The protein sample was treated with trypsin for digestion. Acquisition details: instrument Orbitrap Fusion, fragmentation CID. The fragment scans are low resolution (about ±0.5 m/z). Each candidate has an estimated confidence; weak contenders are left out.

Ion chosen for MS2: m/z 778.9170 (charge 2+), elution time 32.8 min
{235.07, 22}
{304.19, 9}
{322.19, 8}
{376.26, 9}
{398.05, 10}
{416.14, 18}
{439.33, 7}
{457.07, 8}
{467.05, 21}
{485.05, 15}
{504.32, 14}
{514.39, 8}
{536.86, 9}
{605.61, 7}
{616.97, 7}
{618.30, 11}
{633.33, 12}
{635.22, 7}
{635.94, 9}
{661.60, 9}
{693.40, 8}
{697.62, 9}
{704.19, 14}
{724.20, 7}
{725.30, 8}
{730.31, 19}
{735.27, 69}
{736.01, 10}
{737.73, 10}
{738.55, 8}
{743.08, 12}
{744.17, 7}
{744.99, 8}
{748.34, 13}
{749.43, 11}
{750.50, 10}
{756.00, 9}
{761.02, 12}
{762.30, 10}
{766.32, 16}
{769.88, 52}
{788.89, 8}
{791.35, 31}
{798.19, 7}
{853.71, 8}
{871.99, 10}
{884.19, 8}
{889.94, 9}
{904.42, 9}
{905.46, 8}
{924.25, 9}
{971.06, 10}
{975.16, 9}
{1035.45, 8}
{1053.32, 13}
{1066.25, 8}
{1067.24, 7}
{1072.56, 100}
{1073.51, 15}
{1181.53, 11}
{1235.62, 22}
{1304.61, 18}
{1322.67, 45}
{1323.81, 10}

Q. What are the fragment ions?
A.
376.26	y1
504.32	y2
633.33	y3
791.35	y5
904.42	y6
1072.56	y8
536.86	y8^2
1235.62	y9
618.30	y9^2
1322.67	y10
730.31	y11^2
235.07	b2
322.19	b3
485.05	b4
766.32	b7
1053.32	b10
1181.53	b11
1304.61	y10-18
467.05	b4-18
635.22	b6-18
748.34	b7-18
1035.45	b10-18
457.07	a4
769.88	parent-18^2
1073.51	y8 isotope
1323.81	y10 isotope

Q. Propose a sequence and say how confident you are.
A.
- PHSYPALSAEQK(+229.16) (confidence 0.99)

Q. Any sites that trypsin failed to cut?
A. There are none.

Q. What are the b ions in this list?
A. b2, b3, b4, b7, b10 and b11.

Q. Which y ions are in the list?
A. y1, y2, y3, y5, y6, y8, y9, y10 and y11.